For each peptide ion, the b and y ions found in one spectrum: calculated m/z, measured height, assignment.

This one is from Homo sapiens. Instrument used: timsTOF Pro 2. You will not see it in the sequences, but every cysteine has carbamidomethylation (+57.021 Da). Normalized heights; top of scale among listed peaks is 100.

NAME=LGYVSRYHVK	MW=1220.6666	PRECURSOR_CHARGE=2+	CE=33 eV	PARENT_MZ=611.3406
246.181; 63% y2+
334.176; 100% b3+
383.240; 50% y3+
546.303; 61% y4+
676.378; 54% b6+
702.405; 30% y5+
789.437; 45% y6+
839.441; 29% b7+
888.505; 45% y7+
976.500; 51% b8+
1051.568; 29% y8+
1075.568; 6% b9+
1108.590; 25% y9+
$$$$

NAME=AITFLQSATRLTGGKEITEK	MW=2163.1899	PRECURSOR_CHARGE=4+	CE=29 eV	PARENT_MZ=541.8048
680.883; 88% b13++
745.912; 100% y14++
761.419; 50% b7+
809.942; 91% y15++
866.484; 71% y16++
$$$$

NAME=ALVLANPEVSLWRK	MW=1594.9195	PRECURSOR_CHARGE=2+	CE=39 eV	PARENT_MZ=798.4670
468.318; 76% b5+
582.361; 88% b6+
689.409; 84% y5+
808.456; 41% b8+
1014.573; 64% y8+
1128.616; 100% y9+
1199.653; 68% y10+
1312.737; 66% y11+
$$$$

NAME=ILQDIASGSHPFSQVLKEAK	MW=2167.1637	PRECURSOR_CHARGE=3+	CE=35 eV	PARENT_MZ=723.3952
347.193; 23% y3+
355.234; 48% b3+
470.261; 82% b4+
475.287; 22% y4+
560.293; 27% b11++
573.830; 19% y10++
583.345; 23% b5+
588.372; 24% y5+
642.359; 49% y11++
654.382; 16% b6+
685.875; 30% y12++
687.440; 39% y6+
714.386; 32% y13++
741.414; 17% b7+
757.902; 100% y14++
790.907; 3% b15++
793.420; 80% y15++
798.436; 16% b8+
815.499; 31% y7+
849.962; 43% y16++
902.531; 28% y8+
907.476; 57% y17++
971.505; 100% y18++
1011.536; 20% b19++
1022.527; 26% b10+
1028.047; 50% y19++
1049.599; 20% y9+
1146.652; 29% y10+
1283.711; 54% y11+
1427.764; 38% y13+
1585.833; 17% y15+
$$$$

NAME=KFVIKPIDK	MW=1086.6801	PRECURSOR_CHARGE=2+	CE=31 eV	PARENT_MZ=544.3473
262.140; 44% y2+
276.171; 23% b2+
375.224; 6% y3+
375.239; 32% b3+
472.277; 97% y4+
488.323; 20% b4+
600.372; 47% y5+
616.418; 26% b5+
713.456; 58% y6+
713.471; 8% b6+
812.524; 100% y7+
826.555; 25% b7+
941.582; 29% b8+
959.592; 79% y8+
$$$$

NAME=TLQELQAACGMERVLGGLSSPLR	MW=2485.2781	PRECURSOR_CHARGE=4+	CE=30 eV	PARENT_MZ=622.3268
343.198; 66% b3+
385.256; 51% y3+
472.240; 77% b4+
585.324; 68% b5+
713.383; 46% b6+
879.437; 81% b16++
887.459; 73% y17++
951.488; 100% y18++
1008.030; 91% y19++
$$$$

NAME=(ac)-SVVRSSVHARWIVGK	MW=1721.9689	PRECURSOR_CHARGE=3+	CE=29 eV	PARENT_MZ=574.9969
447.743; 55% b8++
483.262; 91% b9++
483.785; 73% y8++
484.288; 5% b4+
561.312; 100% b10++
571.320; 78% b5+
654.352; 58% b11++
698.402; 26% y12++
710.894; 90% b12++
747.936; 49% y13++
757.420; 38% b7+
758.467; 15% y6+
760.428; 95% b13++
788.939; 52% b14++
797.470; 30% y14++
829.504; 43% y7+
894.479; 27% b8+
$$$$

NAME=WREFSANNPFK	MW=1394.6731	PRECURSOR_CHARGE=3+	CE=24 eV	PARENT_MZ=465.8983
391.234; 70% y3+
472.230; 81% b3+
505.277; 80% y4+
619.299; 96% b4+
619.320; 36% y5+
690.357; 53% y6+
706.331; 100% b5+
777.368; 66% b6+
777.389; 100% y7+
891.411; 88% b7+
$$$$

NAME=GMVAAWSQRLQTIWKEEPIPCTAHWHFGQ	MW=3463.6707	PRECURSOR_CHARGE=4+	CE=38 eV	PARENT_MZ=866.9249
430.212; 45% b5+
488.225; 61% y4+
620.769; 67% y10++
674.305; 49% y5+
703.323; 72% b7+
811.363; 8% y6+
831.382; 88% b8+
854.880; 100% y14++
943.491; 51% b16++
1008.012; 56% b17++
1011.968; 27% y16++
1113.080; 44% b19++
1143.479; 55% y9+
1240.532; 17% y10+
$$$$

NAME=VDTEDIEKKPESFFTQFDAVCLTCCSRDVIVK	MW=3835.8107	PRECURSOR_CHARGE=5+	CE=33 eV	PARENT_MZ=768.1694
246.181; 21% y2+
458.334; 9% y4+
529.772; 13% b9++
560.220; 14% b5+
568.781; 17% y9++
578.298; 20% b10++
619.305; 12% y10++
673.304; 19% b6+
675.847; 36% y11++
755.862; 100% y12++
759.870; 21% b13++
802.346; 12% b7+
805.397; 35% y13++
816.494; 17% y7+
833.404; 19% b14++
840.915; 36% y14++
883.928; 24% b15++
898.429; 53% y15++
930.441; 8% b8+
947.957; 31% b16++
971.963; 54% y16++
1021.491; 13% b17++
1035.992; 22% y17++
1058.536; 8% b9+
1079.005; 22% b18++
1114.523; 12% b19++
1136.555; 9% y9+
1155.589; 16% b10+
1164.057; 15% b20++
1284.632; 6% b11+
1300.615; 12% b22++
1350.687; 9% y11+
1518.732; 15% b13+
$$$$

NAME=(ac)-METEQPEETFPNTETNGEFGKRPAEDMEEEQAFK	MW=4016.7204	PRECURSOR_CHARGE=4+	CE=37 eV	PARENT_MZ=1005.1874
404.149; 84% b3+
533.191; 100% b4+
622.320; 73% y5+
661.250; 80% b5+
854.404; 47% y14++
1016.388; 34% b8+
1117.435; 56% b9+
1220.018; 7% b21++
1377.619; 54% y24++
$$$$

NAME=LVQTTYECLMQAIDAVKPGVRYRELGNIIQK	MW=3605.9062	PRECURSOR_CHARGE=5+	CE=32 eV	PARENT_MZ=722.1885
213.160; 44% b2+
341.218; 29% b3+
442.266; 42% b4+
543.314; 100% b5+
773.447; 15% y13++
821.973; 31% y14++
835.420; 32% b7+
886.021; 45% y15++
971.073; 41% y17++
995.450; 37% b8+
1028.587; 84% y18++
1085.129; 42% y19++
1108.534; 11% b9+
1120.647; 28% y20++
1239.575; 19% b10+
1250.197; 47% y22++
1306.739; 30% y23++
1389.796; 12% y11+
1438.671; 26% b12+
1451.276; 42% y25++
$$$$